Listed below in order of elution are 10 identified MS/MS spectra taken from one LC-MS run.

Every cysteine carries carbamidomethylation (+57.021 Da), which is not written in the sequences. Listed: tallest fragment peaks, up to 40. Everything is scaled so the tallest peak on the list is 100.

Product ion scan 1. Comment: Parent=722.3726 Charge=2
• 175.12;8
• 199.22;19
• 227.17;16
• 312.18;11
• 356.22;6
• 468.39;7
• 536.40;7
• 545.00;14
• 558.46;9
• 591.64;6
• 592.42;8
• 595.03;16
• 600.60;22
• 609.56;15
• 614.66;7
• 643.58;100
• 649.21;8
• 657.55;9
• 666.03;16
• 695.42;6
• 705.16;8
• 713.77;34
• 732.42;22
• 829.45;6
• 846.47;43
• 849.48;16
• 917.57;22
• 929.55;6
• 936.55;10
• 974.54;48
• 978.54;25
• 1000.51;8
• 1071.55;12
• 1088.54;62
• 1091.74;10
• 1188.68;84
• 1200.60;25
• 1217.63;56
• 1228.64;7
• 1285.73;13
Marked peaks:
mz,ion
175.12,y1
199.22,a2
227.17,b2
312.18,y2
356.22,b3
545.00,y10^2
558.46,y4
609.56,y11^2
666.03,y12^2
695.42,b7-NH3
713.77,parent-H2O^2
732.42,y6
829.45,y7-NH3
846.47,y7
917.57,y8
974.54,y9
1071.55,y10-NH3
1088.54,y10
1200.60,y11-NH3
1217.63,y11
First choice: LLENGANSSFVHR
Confidence in the match: near certain
Not ruled out: -

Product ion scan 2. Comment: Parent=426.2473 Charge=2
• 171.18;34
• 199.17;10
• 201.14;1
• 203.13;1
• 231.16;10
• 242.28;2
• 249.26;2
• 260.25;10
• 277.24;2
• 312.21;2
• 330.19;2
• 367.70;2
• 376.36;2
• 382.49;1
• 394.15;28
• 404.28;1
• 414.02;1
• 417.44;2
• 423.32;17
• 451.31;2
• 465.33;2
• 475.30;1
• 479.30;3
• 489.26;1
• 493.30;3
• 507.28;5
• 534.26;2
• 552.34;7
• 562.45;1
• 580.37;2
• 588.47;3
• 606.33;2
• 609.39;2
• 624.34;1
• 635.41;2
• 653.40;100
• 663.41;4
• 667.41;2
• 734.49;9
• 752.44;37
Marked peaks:
mz,ion
171.18,a2
199.17,b2
260.25,y2
417.44,parent-H2O^2
423.32,y3
534.26,y4-H2O
552.34,y4
635.41,y5-H2O
653.40,y5
734.49,y6-H2O
752.44,y6
First choice: VVTEYLK
Confidence in the match: near certain
Not ruled out: -

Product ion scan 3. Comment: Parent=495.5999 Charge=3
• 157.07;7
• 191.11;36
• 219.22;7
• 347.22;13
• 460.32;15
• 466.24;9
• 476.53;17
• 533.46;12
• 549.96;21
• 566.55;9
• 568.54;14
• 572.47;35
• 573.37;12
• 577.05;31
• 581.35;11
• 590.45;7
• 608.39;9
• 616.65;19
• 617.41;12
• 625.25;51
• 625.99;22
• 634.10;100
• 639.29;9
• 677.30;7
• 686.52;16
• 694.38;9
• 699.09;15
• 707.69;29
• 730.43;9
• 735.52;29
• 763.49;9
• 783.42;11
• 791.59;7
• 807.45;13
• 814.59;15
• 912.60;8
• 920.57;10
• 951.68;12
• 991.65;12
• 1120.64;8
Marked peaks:
mz,ion
191.11,a2
219.22,b2
347.22,y3
460.32,y4
476.53,y8^2
533.46,y9^2
573.37,y5
577.05,y10^2
634.10,y11^2
686.52,y6
707.69,y12^2
814.59,y7
912.60,b8
951.68,y8
1120.64,b10-H2O
First choice: AFNSNHQILLAEK
Confidence in the match: near certain
Not ruled out: -

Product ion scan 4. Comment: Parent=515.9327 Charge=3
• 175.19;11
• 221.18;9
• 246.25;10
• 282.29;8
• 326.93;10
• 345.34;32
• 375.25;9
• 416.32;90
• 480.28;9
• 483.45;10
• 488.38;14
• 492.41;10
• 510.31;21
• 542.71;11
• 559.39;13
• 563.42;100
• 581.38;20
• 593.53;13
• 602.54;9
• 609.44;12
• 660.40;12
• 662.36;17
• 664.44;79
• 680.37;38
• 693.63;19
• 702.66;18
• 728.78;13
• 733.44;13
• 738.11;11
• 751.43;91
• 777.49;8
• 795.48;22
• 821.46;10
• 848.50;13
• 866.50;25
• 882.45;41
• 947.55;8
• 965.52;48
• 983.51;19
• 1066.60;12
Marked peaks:
mz,ion
175.19,y1
246.25,y2
282.29,y5^2 or b6-H2O^2
345.34,y3
416.32,y4
480.28,b5
483.45,y9^2 or b10-H2O^2
492.41,b10^2 or y14^3
510.31,parent-H2O^3
563.42,y5
581.38,b6
593.53,y11-H2O^2
602.54,y11^2
662.36,b7-H2O
664.44,y6
680.37,b7
693.63,y13-H2O^2
702.66,y13^2
733.44,b8-H2O
738.11,y14^2
751.43,b8
777.49,y7-H2O
795.48,y7
848.50,y8-H2O
866.50,y8
882.45,b9
947.55,y9-H2O
965.52,y9
983.51,b10
1066.60,y10
First choice: AAAEHTVAMTFAVAR
Confidence in the match: near certain
Not ruled out: -

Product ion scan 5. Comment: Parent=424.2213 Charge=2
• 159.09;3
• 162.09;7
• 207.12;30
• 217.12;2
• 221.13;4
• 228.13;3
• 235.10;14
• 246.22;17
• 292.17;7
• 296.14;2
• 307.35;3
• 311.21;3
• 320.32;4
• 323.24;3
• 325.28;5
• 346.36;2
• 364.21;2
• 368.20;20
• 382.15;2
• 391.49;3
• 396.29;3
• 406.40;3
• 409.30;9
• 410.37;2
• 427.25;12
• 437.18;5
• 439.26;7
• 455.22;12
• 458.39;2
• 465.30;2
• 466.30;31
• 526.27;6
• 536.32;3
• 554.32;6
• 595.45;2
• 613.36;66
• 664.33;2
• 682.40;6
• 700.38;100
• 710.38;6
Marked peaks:
mz,ion
207.12,a2
217.12,b2-H2O
235.10,b2
246.22,y2
364.21,b3-H2O
382.15,b3
409.30,y3
410.37,y3 13C
439.26,b4
466.30,y4
613.36,y5
682.40,y6-H2O
700.38,y6
First choice: FSFGYVK
Confidence in the match: near certain
Not ruled out: -

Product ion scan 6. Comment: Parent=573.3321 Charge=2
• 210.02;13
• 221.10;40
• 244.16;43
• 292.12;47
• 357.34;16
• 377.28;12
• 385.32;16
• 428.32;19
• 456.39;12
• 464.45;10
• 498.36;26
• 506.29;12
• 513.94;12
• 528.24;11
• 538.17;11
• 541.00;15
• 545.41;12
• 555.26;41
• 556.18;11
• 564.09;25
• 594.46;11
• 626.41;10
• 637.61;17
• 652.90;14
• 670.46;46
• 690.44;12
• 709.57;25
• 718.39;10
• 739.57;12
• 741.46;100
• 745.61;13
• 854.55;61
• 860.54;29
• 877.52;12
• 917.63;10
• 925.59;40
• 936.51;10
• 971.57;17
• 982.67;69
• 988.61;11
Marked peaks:
mz,ion
221.10,b2
244.16,y2
292.12,b3
357.34,y3
377.28,a4
456.39,y4
555.26,y5
556.18,y5 13C
670.46,y6
690.44,b7
741.46,y7
854.55,y8
925.59,y9
971.57,a10
982.67,y10
First choice: YGALADVVLPK
Confidence in the match: near certain
Not ruled out: -

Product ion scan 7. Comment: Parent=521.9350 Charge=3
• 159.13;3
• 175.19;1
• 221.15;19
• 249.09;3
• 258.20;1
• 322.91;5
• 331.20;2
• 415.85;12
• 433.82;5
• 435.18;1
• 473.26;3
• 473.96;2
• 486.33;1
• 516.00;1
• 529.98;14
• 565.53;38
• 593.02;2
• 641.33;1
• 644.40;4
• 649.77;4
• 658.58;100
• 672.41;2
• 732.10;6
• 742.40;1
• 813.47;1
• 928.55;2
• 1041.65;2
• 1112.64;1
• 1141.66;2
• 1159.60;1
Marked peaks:
mz,ion
159.13,imm W
221.15,a2
249.09,b2
322.91,y5^2
415.85,y7^2
473.26,y8^2
529.98,y9^2
565.53,y10^2
644.40,y5
658.58,y11^2
732.10,y12^2
928.55,y8-NH3
First choice: TFWALDADLAERR
Confidence in the match: near certain
Not ruled out: -

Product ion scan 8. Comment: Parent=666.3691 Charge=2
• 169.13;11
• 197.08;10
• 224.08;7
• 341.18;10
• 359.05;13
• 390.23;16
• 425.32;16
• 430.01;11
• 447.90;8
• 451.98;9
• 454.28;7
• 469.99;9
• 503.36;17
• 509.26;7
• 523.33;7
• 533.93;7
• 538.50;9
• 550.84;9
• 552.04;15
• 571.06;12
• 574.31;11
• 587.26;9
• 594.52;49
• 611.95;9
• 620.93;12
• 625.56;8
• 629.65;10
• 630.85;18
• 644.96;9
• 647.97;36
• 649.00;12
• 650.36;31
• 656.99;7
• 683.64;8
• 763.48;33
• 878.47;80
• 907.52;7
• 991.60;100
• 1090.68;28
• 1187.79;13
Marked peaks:
mz,ion
224.08,b3-H2O
341.18,b4
390.23,y3
454.28,b5
503.36,y4
594.52,y10^2
650.36,y5
763.48,y6
878.47,y7
991.60,y8
1090.68,y9
1187.79,y10
First choice: GSPVLDLFLSQR
Confidence in the match: near certain
Not ruled out: -

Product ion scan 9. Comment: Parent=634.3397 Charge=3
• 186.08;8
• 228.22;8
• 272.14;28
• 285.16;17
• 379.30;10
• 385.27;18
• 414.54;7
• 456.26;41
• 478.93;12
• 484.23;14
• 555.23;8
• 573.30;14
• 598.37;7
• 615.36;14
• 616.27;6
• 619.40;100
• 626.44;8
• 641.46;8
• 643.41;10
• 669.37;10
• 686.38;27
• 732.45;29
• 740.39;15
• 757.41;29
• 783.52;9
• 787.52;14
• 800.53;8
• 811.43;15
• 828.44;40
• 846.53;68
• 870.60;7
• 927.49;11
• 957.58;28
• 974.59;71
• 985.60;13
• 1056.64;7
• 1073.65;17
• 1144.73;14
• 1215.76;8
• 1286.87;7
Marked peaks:
mz,ion
186.08,b2
272.14,y2
285.16,b3
379.30,b8^2
385.27,y3
456.26,y4
484.23,b5
573.30,y10^2
598.37,b6-NH3
615.36,b6
616.27,b6 13C
619.40,y5
669.37,b7-NH3
686.38,b7
732.45,y6
740.39,b8-NH3
757.41,b8
811.43,b9-NH3
828.44,b9
846.53,y7
927.49,b10
957.58,y8-NH3
974.59,y8
1056.64,y9-NH3
1073.65,y9
1144.73,y10
1215.76,y11
1286.87,y12
First choice: NAVQAMAAAVQNLYAIPR
Confidence in the match: near certain
Not ruled out: -

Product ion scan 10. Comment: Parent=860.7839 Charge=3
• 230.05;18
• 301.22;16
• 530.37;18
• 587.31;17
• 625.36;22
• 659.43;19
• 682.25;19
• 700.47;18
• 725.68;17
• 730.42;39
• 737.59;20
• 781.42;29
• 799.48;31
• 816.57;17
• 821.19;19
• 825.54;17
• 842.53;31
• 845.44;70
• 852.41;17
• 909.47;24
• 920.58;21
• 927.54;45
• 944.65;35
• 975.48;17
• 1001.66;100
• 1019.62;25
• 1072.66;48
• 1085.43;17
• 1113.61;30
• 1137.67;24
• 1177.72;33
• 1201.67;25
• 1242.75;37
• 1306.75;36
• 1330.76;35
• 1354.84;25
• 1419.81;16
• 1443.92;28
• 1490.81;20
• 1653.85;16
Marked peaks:
mz,ion
530.37,y4
625.36,b6-H2O
659.43,y5
700.47,b7
730.42,y6
781.42,b8-H2O or b15-H2O^2
799.48,b8
845.44,y7
909.47,b9-H2O
927.54,b9
944.65,y8
1001.66,y9
1072.66,y10
1137.67,b11
1201.67,y11
1330.76,y12
1443.92,y13
1490.81,b14-H2O
1653.85,y15
First choice: ELGETIGVQPIIEEAGVDAELLER
Confidence in the match: near certain
Not ruled out: -

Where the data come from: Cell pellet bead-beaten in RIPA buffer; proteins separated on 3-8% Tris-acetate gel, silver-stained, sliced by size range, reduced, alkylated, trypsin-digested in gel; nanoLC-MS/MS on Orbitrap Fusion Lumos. Sample details: run type: fraction series; organism: Candidatus Nanohaloarchaeum antarcticus with Halorubrum lacusprofundi (enrichment co-culture); material: cells (whole cell protein extract); extract: SDS-PAGE gel slice, in-gel trypsin digest; fraction: gel slice 95-175 kDa. Digest: trypsin. Mass spectrometer: Orbitrap Fusion Lumos. Fragments were measured at unit resolution, so match them within 0.5 m/z.